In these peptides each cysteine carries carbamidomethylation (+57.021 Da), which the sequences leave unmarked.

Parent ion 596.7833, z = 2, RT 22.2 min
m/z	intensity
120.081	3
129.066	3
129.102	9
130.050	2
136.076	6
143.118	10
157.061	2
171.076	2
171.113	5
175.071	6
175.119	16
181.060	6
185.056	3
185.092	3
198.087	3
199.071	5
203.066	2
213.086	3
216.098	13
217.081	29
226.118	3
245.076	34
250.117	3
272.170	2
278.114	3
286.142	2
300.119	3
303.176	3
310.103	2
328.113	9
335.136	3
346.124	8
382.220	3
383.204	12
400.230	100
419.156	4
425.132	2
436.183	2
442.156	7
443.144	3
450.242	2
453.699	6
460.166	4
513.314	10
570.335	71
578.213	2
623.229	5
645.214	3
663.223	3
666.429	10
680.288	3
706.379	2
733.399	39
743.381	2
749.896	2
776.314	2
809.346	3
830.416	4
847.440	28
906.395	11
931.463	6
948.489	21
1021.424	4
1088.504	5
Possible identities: {"DETNYGIPQR": "99%"}
Modified residues: none
Elemental formula: C50H77N15O19
Matched intensity: 77%
Backbone bonds with an ion: 8 of 9
Protein match: Small ribosomal subunit protein RACK1 (RACK1, P63244)
Precursor neutral mass: 1191.552 Da
Residues whose order the peaks leave open: D1-E2
Peaks accounted for: 136.076: Y immonium, 175.119: y1, 198.087: internal-TN-H2O, 216.098: internal-TN, 217.081: a2, 226.118: internal-PQ, 245.076: b2, 250.117: internal-NY-CO, 278.114: internal-NY, 303.176: y2, 328.113: b3-H2O, 335.136: internal-NYG, 346.124: b3, 382.220: y3-H2O, 383.204: y3-NH3, 400.230: y3, 436.183: internal-TNYG, 442.156: b4-H2O, 443.144: b4-NH3, 460.166: b4, 513.314: y4, 570.335: y5, 623.229: b5, 663.223: b6-NH3, 733.399: y6, 776.314: b7-NH3, 830.416: y7-NH3, 847.440: y7, 931.463: y8-NH3, 948.489: y8
Apparently also in the isolation window: AVDPEDDFQR, charge 2, m/z 596.27; its peaks: 171.113: b2, 450.242: y3, 809.346: y6, 906.395: y7, 1021.424: y8

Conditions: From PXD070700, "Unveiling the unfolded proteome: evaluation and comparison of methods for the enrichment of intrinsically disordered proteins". The biological material was derived from Homo sapiens. Recorded for this sample: strain: MDA-MB-231; material: cells; health: breast adenocarcinoma; medium: DMEM with 10% fetal bovine serum. Cleavage enzyme: trypsin. The fragmentation method was HCD, and the measurements were made on Orbitrap Exploris 240.